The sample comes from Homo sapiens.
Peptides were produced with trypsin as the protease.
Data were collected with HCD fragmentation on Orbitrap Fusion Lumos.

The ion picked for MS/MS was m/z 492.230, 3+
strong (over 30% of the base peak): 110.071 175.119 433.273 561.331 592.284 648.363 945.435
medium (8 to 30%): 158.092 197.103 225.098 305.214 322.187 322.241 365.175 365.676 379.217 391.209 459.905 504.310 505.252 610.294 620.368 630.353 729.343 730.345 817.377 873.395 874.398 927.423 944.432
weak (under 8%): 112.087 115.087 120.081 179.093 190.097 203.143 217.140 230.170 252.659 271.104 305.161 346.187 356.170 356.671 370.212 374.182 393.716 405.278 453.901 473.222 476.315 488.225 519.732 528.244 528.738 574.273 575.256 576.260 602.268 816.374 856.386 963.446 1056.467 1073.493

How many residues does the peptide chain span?
Number of residues: 10.

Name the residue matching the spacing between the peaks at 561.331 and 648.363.
It works out to 87.032, which fits serine (S) (residue mass 87.032).

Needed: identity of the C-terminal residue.
The residue is arginine (R).

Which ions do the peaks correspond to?
175.12	y1
322.19	y2
433.27	b1
504.31	b2
561.33	b3
648.36	b4
158.09	y1-NH3
305.16	y2-NH3
391.21	y3-H3PO4
505.25	y4-H3PO4
592.28	y5-H3PO4
729.34	y6-H3PO4
365.18	y6-H3PO4++
816.37	y7-H3PO4
873.40	y8-H3PO4
944.43	y9-H3PO4
630.35	b4-H2O
405.28	a1
476.32	a2
620.37	a4
197.10	SH-CO internal
225.10	SH internal
110.07	imm(H)
112.09	imm(R-NH3)
120.08	imm(F)
305.21	whole tag

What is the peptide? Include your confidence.
[TMTpro]-QAGSHSNS[Phospho]FR [high]